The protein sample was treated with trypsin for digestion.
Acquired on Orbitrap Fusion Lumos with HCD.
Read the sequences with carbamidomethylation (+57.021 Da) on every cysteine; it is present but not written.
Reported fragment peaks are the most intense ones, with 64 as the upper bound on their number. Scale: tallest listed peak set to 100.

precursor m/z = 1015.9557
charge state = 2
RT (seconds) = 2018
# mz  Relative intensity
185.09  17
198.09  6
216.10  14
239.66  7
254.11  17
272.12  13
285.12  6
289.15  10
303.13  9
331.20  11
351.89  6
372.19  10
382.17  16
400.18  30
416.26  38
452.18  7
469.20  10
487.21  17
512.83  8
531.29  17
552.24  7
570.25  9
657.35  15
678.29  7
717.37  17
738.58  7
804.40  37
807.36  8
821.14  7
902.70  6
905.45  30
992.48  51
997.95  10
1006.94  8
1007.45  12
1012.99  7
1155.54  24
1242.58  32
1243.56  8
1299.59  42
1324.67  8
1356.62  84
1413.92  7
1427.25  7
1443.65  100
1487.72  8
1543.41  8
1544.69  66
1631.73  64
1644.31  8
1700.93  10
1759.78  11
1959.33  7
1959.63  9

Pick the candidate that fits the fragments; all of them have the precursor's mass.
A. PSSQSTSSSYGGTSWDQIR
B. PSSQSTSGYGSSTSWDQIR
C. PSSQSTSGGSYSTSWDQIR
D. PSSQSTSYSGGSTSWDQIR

C: PSSQSTSGGSYSTSWDQIR.

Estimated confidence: confident, 98%
Labelled peaks:
416.26,y3
531.29,y4
717.37,y5
804.40,y6
905.45,y7
992.48,y8
1155.54,y9
1242.58,y10
1299.59,y11
1356.62,y12
1443.65,y13
1544.69,y14
1631.73,y15
1759.78,y16
185.09,b2
272.12,b3
400.18,b4
487.21,b5
807.36,y15-H2O^2
254.11,b3-H2O
382.17,b4-H2O
469.20,b5-H2O
570.25,b6-H2O
372.19,a4
1006.94,parent-H2O^2
1007.45,parent-NH3^2
198.09,int. SQ-H2O
216.10,int. SQ
285.12,int. SSQ-H2O
303.13,int. SSQ